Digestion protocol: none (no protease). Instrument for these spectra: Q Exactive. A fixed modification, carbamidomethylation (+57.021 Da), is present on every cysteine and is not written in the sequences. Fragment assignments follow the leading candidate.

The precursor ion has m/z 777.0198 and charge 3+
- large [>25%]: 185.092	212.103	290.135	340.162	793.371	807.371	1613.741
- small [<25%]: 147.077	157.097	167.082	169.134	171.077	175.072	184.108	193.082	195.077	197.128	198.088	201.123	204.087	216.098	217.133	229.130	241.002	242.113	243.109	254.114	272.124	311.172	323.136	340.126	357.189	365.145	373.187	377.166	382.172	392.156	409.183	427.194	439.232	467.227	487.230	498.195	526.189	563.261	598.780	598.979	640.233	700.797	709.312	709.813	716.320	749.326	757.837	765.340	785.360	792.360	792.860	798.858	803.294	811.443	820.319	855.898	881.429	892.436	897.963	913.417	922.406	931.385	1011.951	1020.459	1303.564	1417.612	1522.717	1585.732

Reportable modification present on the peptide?
No, none.

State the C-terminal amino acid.
S = serine.

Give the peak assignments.
- y2 +SS, 193.082
- y3 +P, 290.135
- y4 +S, 377.166
- y7 +PNQ, 716.320
- b5, 526.189
- b7 +GG, 640.233
- b8 +Y, 803.294
- b9 +K, 931.385
- b12 +PFQ, 1303.564
- b13 +N, 1417.612
- b13 2+, 709.312
- b14 2+ +P, 757.837
- b15 +V, 1613.741
- b15 2+, 807.371
- b16 2+ +P, 855.898
- b19 2+ +NQS, 1020.459
- y2-H2O, 175.072
- y3-H2O, 272.124
- b13-NH3 2+, 700.797
- b14-NH3 2+, 749.326
- b15-NH3 2+, 798.858
- b19-NH3 2+, 1011.951
- a5, 498.195
- a15, 1585.732
- int SP-CO, 157.097
- int SP-H2O, 167.082
- int PV-CO, 169.134
- int NP-CO, 184.108
- int SP, 185.092
- int PV, 197.128
- int QS-H2O, 198.088
- int NP, 212.103
- int QS, 216.098
- int QN, 243.109
- int NPV, 311.172
- int QNP, 340.162
- int PFQ, 373.187
- int PNQS, 427.194
- int QNPV, 439.232
- int PFQN, 487.230

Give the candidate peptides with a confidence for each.
TDDGHGGYKPFQNPVPNQSPSS
How sure: firm
Lower-ranked matches: none in contention